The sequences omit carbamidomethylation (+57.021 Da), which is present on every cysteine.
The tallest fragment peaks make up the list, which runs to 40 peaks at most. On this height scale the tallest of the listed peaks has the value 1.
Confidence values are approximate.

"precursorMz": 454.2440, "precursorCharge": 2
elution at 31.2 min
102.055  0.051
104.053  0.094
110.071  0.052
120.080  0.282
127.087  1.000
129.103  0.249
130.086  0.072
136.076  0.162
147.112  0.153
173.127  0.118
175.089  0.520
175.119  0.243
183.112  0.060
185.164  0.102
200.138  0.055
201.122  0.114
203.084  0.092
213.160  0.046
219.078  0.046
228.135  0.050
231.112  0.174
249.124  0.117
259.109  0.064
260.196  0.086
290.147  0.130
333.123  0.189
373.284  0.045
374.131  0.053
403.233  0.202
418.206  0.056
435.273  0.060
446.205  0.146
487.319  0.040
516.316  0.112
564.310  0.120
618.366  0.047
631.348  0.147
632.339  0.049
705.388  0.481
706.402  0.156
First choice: AMSMNLLK, high, 99%
Mods: none; Elemental formula: C38H70N10O11S2; Precursor error: +7.4 ppm; Bond coverage: 6 of 7; Precursor neutral mass: 906.473 Da; Stretches of unproven order: A1-M2
Peak assignments: y1 147.112, y2 260.196, y3 373.284, y4 487.319, y5 618.366, y6 705.388, b2 203.084, y1-H2O 129.103, y1-NH3 130.086, a2 175.089, internal SMN 333.123, internal SMNL 446.205, immonium M 104.053

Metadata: Source organism: Arabidopsis thaliana. Percoll-gradient nuclei isolation from seedlings; nuclear proteins stacked in SDS-PAGE gel, in-gel trypsin digestion; nanoAcquity nanoLC coupled to Q Exactive Plus, data-dependent acquisition, label-free XIC quantification (Proline). Experimental condition: strain: Col-0; material: seedling nuclei; time: 15-day-old seedlings; medium: MS medium with 1% sucrose; extract: nuclear protein extract. The peptides come from proteins digested with trypsin. Mass spectrometer: Q Exactive Plus.